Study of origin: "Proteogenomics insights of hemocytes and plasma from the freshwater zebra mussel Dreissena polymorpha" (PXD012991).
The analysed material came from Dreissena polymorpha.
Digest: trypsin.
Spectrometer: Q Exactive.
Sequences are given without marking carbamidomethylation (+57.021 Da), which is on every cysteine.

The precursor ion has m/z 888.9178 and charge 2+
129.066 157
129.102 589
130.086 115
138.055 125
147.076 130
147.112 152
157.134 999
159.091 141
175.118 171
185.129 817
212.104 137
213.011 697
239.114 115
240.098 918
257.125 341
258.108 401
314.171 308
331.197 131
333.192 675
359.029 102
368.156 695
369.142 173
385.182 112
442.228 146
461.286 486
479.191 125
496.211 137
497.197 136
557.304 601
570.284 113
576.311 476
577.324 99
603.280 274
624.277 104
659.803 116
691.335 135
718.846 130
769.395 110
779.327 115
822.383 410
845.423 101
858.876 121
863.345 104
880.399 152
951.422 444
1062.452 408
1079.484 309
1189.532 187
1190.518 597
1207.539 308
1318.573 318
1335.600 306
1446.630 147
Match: ALEQQQQEMDDKWK
Certainty: very high, 99%
Calculated monoisotopic mass: 1775.8148 Da
Mass error: +3.5 ppm
Backbone bonds with an ion: 12 of 13
Protein: Septin-7 (DPMN_193082, A0A9D3Y618)
Residues: 448-461
Precursor neutral mass: 1775.821 Da
Fragment matches:
129.066 157 n/a
129.102 589 y1-H2O
130.086 115 y1-NH3
138.055 125 n/a
147.076 130 n/a
147.112 152 y1
157.134 999 a2
159.091 141 imm(W)
175.118 171 n/a
185.129 817 b2
212.104 137 n/a
213.011 697 n/a
239.114 115 n/a
240.098 918 int(EQ-H2O)
257.125 341 int(QQ)
258.108 401 int(EQ)
314.171 308 b3
331.197 131 n/a
333.192 675 y2
359.029 102 n/a
368.156 695 n/a
369.142 173 n/a
385.182 112 int(QQQ)
442.228 146 b4
461.286 486 y3
479.191 125 n/a
496.211 137 n/a
497.197 136 n/a
557.304 601 n/a
570.284 113 b5
576.311 476 y4
577.324 99 n/a
603.280 274 n/a
624.277 104 n/a
659.803 116 n/a
691.335 135 y5
718.846 130 n/a
769.395 110 n/a
779.327 115 n/a
822.383 410 y6
845.423 101 n/a
858.876 121 n/a
863.345 104 n/a
880.399 152 parent-NH3²⁺
951.422 444 y7
1062.452 408 y8-NH3
1079.484 309 y8
1189.532 187 y9-H2O
1190.518 597 y9-NH3
1207.539 308 y9
1318.573 318 y10-NH3
1335.600 306 y10
1446.630 147 y11-NH3